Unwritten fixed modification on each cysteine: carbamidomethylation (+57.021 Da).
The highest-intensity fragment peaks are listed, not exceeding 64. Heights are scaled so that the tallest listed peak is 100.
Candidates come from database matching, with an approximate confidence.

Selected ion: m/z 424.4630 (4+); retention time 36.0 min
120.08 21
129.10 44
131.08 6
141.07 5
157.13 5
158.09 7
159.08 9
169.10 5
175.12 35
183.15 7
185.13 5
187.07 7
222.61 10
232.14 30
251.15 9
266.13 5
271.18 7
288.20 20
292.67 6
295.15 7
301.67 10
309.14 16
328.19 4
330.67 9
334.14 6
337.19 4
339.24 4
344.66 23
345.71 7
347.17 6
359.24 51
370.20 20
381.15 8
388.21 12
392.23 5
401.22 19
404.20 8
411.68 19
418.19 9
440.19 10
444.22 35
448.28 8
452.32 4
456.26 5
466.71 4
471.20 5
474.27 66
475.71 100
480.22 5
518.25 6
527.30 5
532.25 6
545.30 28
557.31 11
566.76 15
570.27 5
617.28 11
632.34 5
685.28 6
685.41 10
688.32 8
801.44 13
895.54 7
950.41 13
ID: AGHDVHAFDLSADALR
Assignment confidence: very high, 99%
Molecular formula: C73H111N23O24
Precursor error: +3.3 ppm
Bonds covered: 13 of 15
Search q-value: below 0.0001
Residues the ladder does not order: A1-H3
Peak annotations: y1 at 175.12; y2 at 288.20; y3 at 359.24; y4 at 474.27; y5 at 545.30; y6 at 632.34; b3 at 266.13; b4 at 381.15; b5 at 480.22; b6 at 617.28; b6^2 at 309.14; b7 at 688.32; b7^2 at 344.66; b8^2 at 418.19; b9 at 950.41; b9^2 at 475.71; b10^2 at 532.25; y1-NH3 at 158.09; y2-NH3 at 271.18; y4-H2O at 456.26; y5-H2O at 527.30; b9-H2O^2 at 466.71; b11-H2O^2 at 566.76; int SA-CO at 131.08; int SA-H2O at 141.07; int AL-CO at 157.13; int SA at 159.08; int AL at 185.13; int AD at 187.07; int AFD at 334.14; int HAFD at 471.20; Imm-F at 120.08

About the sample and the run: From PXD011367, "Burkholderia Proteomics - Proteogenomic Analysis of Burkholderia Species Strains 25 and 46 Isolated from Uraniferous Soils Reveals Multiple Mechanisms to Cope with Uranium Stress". Origin (species): Burkholderia sp. H5.7(2011). Sample conditions: strain: SRS-46; genome: SAMN08567954; material: cells; treatment: uranyl nitrate; dose: 1000 µM uranium; time: 1 day; medium: 4 M medium with 0.04% yeast extract. Protease used: trypsin. Measurements were performed with Q Exactive as the instrument.